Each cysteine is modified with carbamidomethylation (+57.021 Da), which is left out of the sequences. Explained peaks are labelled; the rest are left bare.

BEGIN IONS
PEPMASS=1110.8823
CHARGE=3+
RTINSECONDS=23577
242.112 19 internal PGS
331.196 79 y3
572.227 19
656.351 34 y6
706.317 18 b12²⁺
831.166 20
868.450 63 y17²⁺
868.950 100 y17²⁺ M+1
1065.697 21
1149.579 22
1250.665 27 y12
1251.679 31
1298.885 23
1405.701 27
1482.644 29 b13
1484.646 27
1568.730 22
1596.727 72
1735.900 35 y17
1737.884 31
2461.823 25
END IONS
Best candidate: GVYEFHITYGDEAIPGSPFPVNVANPLDPSK (prob. 60%); else other (prob. 40%)

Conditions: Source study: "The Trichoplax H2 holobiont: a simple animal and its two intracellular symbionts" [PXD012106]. The sample under study is from Trichoplax sp. H2. Conditions of this sample: material: whole animals. Proteins were subjected to digestion with trypsin. For these measurements the instrument was Q Exactive and fragmentation was done by HCD.